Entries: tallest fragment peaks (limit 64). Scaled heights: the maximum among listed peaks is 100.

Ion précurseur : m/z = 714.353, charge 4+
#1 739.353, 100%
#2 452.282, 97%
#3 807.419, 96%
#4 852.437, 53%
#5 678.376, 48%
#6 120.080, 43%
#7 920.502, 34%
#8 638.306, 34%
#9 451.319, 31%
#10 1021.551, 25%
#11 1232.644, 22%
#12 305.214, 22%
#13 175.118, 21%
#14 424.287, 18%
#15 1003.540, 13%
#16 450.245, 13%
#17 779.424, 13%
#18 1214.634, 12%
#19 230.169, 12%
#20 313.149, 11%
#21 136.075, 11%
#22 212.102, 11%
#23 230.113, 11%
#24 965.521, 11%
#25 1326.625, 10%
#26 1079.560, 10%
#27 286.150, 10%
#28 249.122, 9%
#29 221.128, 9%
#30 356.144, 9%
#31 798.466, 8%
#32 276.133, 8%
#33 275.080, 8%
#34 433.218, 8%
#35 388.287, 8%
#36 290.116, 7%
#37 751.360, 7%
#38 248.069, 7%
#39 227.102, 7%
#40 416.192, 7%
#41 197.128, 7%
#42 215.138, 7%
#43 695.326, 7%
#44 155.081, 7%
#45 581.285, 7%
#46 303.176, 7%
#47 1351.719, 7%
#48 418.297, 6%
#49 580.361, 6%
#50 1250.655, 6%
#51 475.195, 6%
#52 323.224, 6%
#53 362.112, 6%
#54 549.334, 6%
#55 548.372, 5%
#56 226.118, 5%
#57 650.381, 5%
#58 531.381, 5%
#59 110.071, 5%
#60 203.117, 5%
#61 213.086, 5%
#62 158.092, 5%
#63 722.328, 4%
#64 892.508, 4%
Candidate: [TMTpro]-FPEELTQTFMSC[Carbamidomethyl]NLITGMFQR
Match confidence: 99%
Matched intensity: 83%; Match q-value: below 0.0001; From protein: Elongation factor 1-gamma (Eef1g, Q9D8N0); Protein positions: 328-348; Protein's organism: Mus musculus; Order not shown by the fragments: Q7-T8, F9-M10, S11-C12
Interpreted peaks:
| m/z | ion |
|---|---|
| 739.353 | y6 |
| 452.282 | b1 |
| 807.419 | b4 |
| 852.437 | y7 |
| 678.376 | b3 |
| 120.080 | immonium F |
| 920.502 | b5 |
| 638.306 | y5 |
| 1021.551 | b6 |
| 1232.644 | b8-H2O |
| 305.214 | intact tag |
| 175.118 | y1 |
| 424.287 | a1 |
| 1003.540 | b6-H2O |
| 450.245 | y3 |
| 779.424 | a4 |
| 212.102 | internal TQ-H2O |
| 230.113 | internal TQ |
| 965.521 | y8 |
| 1326.625 | y11 |
| 1079.560 | y9 |
| 286.150 | y2-NH3 |
| 249.122 | internal TF |
| 221.128 | internal TF-CO |
| 356.144 | internal PEE |
| 276.133 | internal FQ |
| 275.080 | internal C[Carbamidomethyl]N |
| 433.218 | y3-NH3 |
| 290.116 | internal TGM |
| 248.069 | internal SC[Carbamidomethyl] |
| 227.102 | internal PE |
| 197.128 | internal LT-H2O |
| 215.138 | internal LT |
| 581.285 | y4 |
| 303.176 | y2 |
| 1250.655 | b8 |
| 475.195 | internal SC[Carbamidomethyl]NL |
| 362.112 | internal SC[Carbamidomethyl]N |
| 549.334 | b2 |
| 650.381 | a3 |
| 158.092 | y1-NH3 |
| 722.328 | y6-NH3 |
| 892.508 | a5 |

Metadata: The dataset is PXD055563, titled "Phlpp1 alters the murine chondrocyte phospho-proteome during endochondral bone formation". Sample from Mus musculus. Sample conditions: material: chondrocytes; extract: total protein (unenriched); fraction: 09. Digestion protease: trypsin. Which instrument? Orbitrap Fusion Lumos.